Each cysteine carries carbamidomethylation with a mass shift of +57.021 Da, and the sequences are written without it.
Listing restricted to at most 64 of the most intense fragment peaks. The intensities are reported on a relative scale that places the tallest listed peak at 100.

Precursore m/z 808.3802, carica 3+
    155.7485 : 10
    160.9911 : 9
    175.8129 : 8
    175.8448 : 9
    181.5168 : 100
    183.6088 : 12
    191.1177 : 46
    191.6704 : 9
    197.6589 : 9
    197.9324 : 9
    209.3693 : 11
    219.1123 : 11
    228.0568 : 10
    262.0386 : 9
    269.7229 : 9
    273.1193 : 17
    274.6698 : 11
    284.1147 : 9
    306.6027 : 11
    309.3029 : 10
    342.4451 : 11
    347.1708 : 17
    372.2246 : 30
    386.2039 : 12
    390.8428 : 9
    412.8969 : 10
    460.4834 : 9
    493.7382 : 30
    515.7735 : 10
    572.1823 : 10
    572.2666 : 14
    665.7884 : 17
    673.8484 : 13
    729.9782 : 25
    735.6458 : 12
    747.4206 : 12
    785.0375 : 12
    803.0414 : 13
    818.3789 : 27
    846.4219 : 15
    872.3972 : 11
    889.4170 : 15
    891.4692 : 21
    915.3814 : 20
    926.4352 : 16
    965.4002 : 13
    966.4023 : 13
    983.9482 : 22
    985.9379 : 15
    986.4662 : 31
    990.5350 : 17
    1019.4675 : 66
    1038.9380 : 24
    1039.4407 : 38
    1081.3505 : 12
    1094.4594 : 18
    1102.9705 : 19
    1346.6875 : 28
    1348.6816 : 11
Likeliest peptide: ASNIADCCGKPMQVNGDVFLAR (confidence 90%)
Modifications: only the fixed ones | Elemental formula: C100H163N31O33S3 | Calculated monoisotopic mass: 2422.1192 Da | Precursor mass error: -0.2 ppm | Intensity explained: 23% | Backbone bonds with an ion: 8 of 21 | Protein match: Uncharacterized protein (CHLRE_12g544752v5, A0A2K3D721) | Location: 130-151
Matched peaks: {"273.1193": "b3", "386.2039": "b4", "572.2666": "b6", "673.8484": "y12++", "846.4219": "y15++", "891.4692": "y8", "926.4352": "y16++", "983.9482": "y17++", "990.5350": "y9", "1019.4675": "y18++", "1346.6875": "y12"}

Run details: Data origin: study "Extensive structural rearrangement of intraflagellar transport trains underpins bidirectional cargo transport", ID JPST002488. The specimen is from Chlamydomonas reinhardtii. Cleaved with trypsin. MS/MS acquired on Orbitrap Eclipse.